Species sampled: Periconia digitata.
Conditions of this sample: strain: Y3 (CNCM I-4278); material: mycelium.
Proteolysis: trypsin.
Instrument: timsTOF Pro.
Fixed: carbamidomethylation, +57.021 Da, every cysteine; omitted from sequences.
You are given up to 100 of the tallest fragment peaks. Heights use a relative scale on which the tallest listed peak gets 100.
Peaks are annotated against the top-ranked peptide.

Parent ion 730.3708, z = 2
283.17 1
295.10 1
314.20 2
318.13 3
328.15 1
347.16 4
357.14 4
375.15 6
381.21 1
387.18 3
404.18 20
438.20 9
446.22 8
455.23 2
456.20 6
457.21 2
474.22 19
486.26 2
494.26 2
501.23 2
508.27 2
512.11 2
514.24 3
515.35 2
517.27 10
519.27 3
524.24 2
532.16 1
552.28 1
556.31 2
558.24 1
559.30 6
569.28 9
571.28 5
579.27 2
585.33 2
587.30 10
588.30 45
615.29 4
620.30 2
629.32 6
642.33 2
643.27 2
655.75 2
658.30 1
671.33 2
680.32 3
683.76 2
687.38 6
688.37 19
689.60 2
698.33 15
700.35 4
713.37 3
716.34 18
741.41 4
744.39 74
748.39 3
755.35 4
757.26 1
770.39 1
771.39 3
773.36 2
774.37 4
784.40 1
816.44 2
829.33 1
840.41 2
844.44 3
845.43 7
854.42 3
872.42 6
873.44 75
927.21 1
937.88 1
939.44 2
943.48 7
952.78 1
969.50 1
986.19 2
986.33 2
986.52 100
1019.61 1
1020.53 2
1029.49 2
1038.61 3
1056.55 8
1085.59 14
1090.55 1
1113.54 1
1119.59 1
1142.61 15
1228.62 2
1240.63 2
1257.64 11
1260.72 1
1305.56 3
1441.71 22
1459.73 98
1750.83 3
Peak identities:
318.13	b3+
347.16	y3+
357.14	b4-H2O+
375.15	b4+
404.18	y4+
446.22	a5+
456.20	b5-H2O+
474.22	b5+
517.27	y5+
559.30	a6+
569.28	b6-H2O+
571.28	y6-NH3+
587.30	b6+
588.30	y6+
629.32	y13++
671.33	y14-NH3++
687.38	y7+
698.33	b7-H2O+
716.34	b7+
744.39	y8+
755.35	b8-H2O+
773.36	b8+
844.44	a9+
854.42	b9-H2O+
872.42	b9+
873.44	y9+
943.48	b10+
969.50	y10-NH3+
986.52	y10+
1056.55	b11+
1085.59	y11+
1142.61	y12+
1257.64	y13+
1459.73	prec+
Rank 1: TTDGVLEGVAIGGDR, probability 99%
Modifications: none
Calculated monoisotopic mass: 1458.7314 Da
Error: -3.0 ppm
Explained intensity: 78%
Bonds covered: 11 of 14
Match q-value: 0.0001
From protein: ATP citrate synthase (PDIGIT_LOCUS504, A0A9W4XD58)
Location: 229-243
Species: Periconia digitata
Neutral mass: 1458.727 Da
Peptide ends: one end was not made by the enzyme